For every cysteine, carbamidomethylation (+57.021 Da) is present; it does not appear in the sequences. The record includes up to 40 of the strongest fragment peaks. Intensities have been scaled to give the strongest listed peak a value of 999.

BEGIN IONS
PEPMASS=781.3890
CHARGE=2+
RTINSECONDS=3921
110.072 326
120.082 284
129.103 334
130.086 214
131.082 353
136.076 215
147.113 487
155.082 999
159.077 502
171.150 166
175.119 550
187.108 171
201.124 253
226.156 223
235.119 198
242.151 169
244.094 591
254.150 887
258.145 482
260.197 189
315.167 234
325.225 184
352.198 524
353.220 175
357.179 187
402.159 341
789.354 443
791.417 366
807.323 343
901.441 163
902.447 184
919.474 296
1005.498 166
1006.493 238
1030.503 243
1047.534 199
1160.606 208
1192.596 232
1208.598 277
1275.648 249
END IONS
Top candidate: SAQDLQQSSVEEIK (confidence 0.99)
Chemical formula: C64H108N18O27; Calculated monoisotopic mass: 1560.7631 Da; Error: +0.2 ppm; Share of listed intensity explained: 34%; Bond coverage: 8 of 13; From protein: HoloCentric chromosome binding Protein (hcp-2, Q22257); Location: 829-842; Stretches of unproven order: S1-A2, S8-E12
Ion assignments:
129.103 y1-H2O
130.086 y1-NH3
131.082 a2
147.113 y1
159.077 b2
260.197 y2
357.179 internal QDL
402.159 b4
791.417 y7
902.447 y8-NH3
919.474 y8
1030.503 y9-NH3
1047.534 y9
1160.606 y10
1275.648 y11

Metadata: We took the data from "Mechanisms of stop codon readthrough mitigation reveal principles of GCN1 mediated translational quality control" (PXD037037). Species in the dataset: Caenorhabditis elegans and Homo sapiens. Protease: trypsin. The instrument in this experiment was Q Exactive HF; ions were fragmented by HCD.